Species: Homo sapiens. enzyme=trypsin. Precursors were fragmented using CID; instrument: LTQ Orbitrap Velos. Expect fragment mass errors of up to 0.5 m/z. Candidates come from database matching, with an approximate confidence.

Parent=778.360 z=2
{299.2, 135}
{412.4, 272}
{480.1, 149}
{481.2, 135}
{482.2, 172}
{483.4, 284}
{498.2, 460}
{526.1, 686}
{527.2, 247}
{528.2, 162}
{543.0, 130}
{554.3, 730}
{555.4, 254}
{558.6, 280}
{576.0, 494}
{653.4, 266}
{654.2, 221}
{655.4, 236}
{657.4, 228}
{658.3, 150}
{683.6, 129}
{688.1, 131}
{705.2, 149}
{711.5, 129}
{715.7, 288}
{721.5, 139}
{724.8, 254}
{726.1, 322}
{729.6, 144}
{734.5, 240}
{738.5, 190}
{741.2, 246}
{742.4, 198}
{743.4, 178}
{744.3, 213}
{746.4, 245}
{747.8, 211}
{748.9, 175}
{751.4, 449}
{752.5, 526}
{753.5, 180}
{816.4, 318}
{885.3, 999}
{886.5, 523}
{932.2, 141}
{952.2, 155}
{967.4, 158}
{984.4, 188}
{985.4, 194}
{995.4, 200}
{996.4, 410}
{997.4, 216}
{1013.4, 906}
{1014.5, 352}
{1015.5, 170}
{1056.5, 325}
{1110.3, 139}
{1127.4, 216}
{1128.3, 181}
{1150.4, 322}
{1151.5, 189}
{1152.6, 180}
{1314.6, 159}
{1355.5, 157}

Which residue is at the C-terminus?
The residue is arginine (R).

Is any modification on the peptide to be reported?
Yes - a heavy SILAC label on R13.

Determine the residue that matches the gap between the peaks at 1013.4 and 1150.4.
Between the peaks lies a gap of 137.0, matching histidine (H), for which the residue mass is 137.1.

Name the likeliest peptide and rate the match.
QNYHQDSEAAINR(+10) (99%)

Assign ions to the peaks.
y8 885.3, y9 1013.4, y5 554.3, b4-NH3 526.1, y8 M+1 886.5, y10²⁺ 576.0, y9 M+1 1014.5, y10 1150.4, y4 483.4, y3 412.4, b5-H2O 653.4, y5 M+1 555.4, b4-NH3 M+1 527.2, y11²⁺ 657.4, b10-NH3 1127.4, y9-H2O 995.4, b8-NH3 985.4, y10 M+1 1151.5, b8-H2O 984.4, b10-NH3 M+1 1128.3, y2 299.2, b4 543.0

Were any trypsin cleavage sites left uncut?
Zero missed sites.